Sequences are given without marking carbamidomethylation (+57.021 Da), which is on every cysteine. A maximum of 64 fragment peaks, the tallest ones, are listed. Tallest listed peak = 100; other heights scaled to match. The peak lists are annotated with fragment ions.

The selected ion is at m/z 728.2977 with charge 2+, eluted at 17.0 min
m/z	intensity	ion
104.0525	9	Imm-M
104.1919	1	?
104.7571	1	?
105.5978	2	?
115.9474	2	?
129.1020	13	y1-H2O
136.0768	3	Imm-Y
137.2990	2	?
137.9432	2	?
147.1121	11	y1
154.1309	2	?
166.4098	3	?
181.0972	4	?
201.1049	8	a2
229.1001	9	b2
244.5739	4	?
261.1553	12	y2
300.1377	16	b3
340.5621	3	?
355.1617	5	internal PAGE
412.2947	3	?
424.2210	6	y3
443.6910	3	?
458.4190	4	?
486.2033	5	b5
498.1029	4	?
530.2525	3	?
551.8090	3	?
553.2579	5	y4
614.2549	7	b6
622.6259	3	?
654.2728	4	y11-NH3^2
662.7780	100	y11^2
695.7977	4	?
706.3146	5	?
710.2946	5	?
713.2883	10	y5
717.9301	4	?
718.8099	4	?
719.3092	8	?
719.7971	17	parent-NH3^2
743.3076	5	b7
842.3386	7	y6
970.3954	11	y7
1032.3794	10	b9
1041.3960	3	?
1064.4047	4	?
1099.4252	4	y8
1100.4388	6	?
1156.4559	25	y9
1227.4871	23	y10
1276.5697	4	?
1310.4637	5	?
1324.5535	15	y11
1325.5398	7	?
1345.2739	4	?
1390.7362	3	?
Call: MPAGEQECEYNK
Estimated probability: 99%
Mods: only the fixed ones
Molecular formula: C59H90N16O23S2
Mass error: +0.2 ppm
Explained intensity: 74%
Neutral mass: 1454.581 Da
Stretches of unproven order: none

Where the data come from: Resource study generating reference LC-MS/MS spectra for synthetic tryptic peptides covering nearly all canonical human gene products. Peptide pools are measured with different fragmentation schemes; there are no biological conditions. Sample conditions: run type: standard. The fragmentation method was HCD. The peptides are synthetic standards.